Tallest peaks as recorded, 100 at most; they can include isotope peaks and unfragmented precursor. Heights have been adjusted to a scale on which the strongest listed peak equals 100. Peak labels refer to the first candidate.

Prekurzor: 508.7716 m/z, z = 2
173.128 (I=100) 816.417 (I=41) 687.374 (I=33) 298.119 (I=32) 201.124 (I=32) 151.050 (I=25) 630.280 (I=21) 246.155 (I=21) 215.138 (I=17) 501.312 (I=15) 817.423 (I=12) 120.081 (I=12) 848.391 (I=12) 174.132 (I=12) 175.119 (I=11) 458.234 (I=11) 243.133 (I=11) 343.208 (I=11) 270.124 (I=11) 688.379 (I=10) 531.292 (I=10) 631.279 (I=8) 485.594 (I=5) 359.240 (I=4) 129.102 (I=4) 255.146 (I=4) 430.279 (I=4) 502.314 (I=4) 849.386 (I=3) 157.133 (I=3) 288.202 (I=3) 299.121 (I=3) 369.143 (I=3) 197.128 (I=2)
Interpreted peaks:
mz,ion
175.12,y1 +R
288.20,y2 +L
359.24,y3 +A
430.28,y4 +A
501.31,y5 +A
687.37,y7 +GE
816.42,y8 +E
201.12,b2 +SL
173.13,a2
215.14,internal LE-CO
243.13,internal LE
174.13,a2 isotope
502.31,y5 isotope
688.38,y7 isotope
817.42,y8 isotope
Top hit: SLEGEAAALR
Probability: 0.99
Calculated mass: 1015.5298 Da | Mass error: -1.2 ppm | Intensity explained: 60% | Backbone bonds with an ion: 7 of 9 | Protein: Neurofilament heavy polypeptide (NEFH, P12036) | Protein positions: 124-133 | Observed mass: 1015.529 Da

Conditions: The origin of the sample is Homo sapiens. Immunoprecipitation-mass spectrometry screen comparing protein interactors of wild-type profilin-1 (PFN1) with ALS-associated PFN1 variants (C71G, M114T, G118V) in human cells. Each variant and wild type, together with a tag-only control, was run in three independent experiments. Sample conditions: extract: immunoprecipitation of PFN1; genotype: wild-type PFN1. Proteolysis was carried out with trypsin. Instrument and fragmentation method: Q Exactive, HCD.